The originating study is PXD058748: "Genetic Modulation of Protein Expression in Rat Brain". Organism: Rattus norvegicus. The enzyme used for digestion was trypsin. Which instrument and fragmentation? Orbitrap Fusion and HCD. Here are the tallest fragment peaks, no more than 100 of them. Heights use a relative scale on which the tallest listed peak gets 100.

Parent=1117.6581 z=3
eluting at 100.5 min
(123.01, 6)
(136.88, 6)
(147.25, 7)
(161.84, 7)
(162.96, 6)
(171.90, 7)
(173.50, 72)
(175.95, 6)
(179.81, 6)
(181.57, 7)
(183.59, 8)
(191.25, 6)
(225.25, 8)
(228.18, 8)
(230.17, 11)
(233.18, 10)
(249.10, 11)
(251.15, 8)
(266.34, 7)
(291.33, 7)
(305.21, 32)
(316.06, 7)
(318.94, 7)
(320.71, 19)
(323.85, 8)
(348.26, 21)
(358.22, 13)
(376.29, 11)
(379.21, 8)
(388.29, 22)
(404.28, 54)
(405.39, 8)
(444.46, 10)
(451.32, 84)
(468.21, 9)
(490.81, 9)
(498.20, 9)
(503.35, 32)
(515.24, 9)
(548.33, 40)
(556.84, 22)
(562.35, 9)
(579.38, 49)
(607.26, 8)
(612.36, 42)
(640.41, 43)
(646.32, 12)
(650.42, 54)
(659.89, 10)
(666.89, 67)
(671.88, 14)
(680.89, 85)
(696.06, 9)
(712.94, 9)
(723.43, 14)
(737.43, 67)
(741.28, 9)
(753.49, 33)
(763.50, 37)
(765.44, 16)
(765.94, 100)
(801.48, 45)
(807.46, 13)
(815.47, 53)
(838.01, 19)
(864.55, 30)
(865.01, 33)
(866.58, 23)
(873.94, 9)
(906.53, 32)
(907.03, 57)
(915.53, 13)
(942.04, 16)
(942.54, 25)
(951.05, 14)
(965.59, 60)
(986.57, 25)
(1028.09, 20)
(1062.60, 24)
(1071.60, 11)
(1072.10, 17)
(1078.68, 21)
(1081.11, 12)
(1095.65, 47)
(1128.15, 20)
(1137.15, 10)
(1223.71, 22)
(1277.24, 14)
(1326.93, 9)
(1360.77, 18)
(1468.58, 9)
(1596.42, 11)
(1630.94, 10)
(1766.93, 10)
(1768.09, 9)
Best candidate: [TMTpro]-VVHLLNDQHLGVVTAATSLITTLAQK[TMTpro] (99%)
Mass error: -1.7 ppm
Explained intensity: 67%
Organism: Rattus norvegicus
Neutral mass: 3349.952 Da
Residues whose order the peaks leave open: T17-L19
Peak annotations: 251.15 internal HL, 305.21 intact tag, 320.71 b3++, 376.29 a1+, 379.21 internal QHL, 404.28 b1+, 451.32 y1+, 490.81 b6++, 503.35 b2+, 548.33 b7++, 562.35 y2-NH3+, 579.38 y2+, 612.36 b8++, 640.41 b3+, 650.42 y3+, 671.88 b9-H2O++, 680.89 b9++, 737.43 b10++, 753.49 b4+, 763.50 y4+, 765.94 b11++, 815.47 b12++, 864.55 y5+, 865.01 b13++, 866.58 b5+, 906.53 b14-H2O++, 907.03 b14-NH3++, 915.53 b14++, 942.04 b15-H2O++, 942.54 b15-NH3++, 951.05 b15++, 965.59 y6+, 986.57 b16++, 1028.09 b17-H2O++, 1071.60 b18-H2O++, 1072.10 b18-NH3++, 1078.68 y7+, 1095.65 b7+, 1128.15 b19-H2O++, 1137.15 b19++, 1223.71 b8+, 1360.77 b9+